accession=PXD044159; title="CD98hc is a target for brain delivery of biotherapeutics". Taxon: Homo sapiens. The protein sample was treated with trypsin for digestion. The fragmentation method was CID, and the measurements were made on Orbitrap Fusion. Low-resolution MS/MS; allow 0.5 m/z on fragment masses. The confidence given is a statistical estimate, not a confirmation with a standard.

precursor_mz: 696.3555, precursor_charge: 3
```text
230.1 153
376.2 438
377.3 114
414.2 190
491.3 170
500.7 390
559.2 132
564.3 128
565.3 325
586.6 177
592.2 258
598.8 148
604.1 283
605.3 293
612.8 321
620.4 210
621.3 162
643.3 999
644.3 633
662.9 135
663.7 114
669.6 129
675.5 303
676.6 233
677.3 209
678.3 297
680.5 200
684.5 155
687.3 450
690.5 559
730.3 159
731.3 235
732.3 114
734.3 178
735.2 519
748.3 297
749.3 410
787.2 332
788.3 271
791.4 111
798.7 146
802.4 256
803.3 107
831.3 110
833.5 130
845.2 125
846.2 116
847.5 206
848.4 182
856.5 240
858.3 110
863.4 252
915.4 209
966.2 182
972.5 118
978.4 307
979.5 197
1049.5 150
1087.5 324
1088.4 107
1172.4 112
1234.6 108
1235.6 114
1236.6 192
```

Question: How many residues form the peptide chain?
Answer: 15 amino acid residues.

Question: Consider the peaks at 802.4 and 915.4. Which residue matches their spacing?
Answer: The peaks are 113.0 apart, matching leucine or isoleucine (L/I) with residue mass 113.1.

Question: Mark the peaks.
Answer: 376.2 is y1+ +K(+229.16), 491.3 is y2+ +D, 620.4 is y3+ +E, 735.2 is y4+ +D, 863.4 is y5+ +Q, 500.7 is y6++ +H, 1172.4 is y8+ +GD, 586.6 is y8++, 643.3 is y9++ +I, 748.3 is y11++ +PL, 592.2 is b4+, 802.4 is b6+ +PL, 915.4 is b7+ +I, 972.5 is b8+ +G, 1087.5 is b9+ +D, 612.8 is b10++ +H, 734.3 is b12++ +QD, 856.5 is b14++ +ED, 847.5 is b14-H2O++, 690.5 is precursor-H2O+++, 377.3 is y1+ iso1, 803.3 is b6+ iso1, 1088.4 is b9+ iso1

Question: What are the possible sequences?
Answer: (+229.16)-GSSMPLIGDHQDEDK(+229.16) - 99%

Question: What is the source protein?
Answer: Synapsin-1 (SYN1, P17600), residues 389 to 403.

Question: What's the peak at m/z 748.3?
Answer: m/z 748.3 corresponds to y11++, i.e. the last 11 residues (PLIGDHQDEDK), charge 2+.